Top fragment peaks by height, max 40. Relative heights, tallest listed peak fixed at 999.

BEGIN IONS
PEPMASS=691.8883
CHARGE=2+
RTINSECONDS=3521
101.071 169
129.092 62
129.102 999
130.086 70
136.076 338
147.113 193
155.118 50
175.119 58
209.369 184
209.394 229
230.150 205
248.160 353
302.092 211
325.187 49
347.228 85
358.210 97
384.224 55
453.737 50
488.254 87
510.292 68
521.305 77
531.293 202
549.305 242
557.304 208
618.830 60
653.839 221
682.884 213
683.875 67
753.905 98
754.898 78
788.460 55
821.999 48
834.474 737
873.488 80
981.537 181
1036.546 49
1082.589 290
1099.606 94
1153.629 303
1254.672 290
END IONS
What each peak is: y_1 at 147.11, y_2 at 248.16, y_3 at 347.23, y_4 at 510.29, y_7 at 834.47, y_8 at 981.54, y_9 at 1082.59, y_10 at 1153.63, y_11 at 1254.67, b_2 at 230.15, b_5 at 549.31, b_8 at 873.49, b_9 at 1036.55, b_11++ at 618.83, y_1-H2O at 129.10, y_1-NH3 at 130.09, b_4-H2O at 384.22, b_5-H2O at 531.29, a_5 at 521.31, parent-H2O++ at 682.88, internal PVQ at 325.19, imm(Q) at 101.07, imm(Y) at 136.08
Ranking:
#1 KTATFPVQYVTK: 0.99
Modifications: none
Formula: C65H103N15O18
Calculated mass: 1381.7606 Da
Intensity explained: 74%
Backbone bonds with an ion: 9 of 11
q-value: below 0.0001
Protein match: Peptide ABC transporter substrate-binding protein (BSQ49_00740, A0A3S6QRY7)
Organism: Liquorilactobacillus hordei
Observed mass: 1381.762 Da

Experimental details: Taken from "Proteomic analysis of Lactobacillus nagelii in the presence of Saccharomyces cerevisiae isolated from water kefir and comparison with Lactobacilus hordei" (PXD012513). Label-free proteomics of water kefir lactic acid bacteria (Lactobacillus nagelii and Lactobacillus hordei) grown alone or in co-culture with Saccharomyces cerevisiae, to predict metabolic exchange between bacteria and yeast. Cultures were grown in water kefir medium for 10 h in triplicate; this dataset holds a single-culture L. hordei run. Digestion enzyme: trypsin. Precursors were fragmented using HCD; instrument: Q Exactive HF.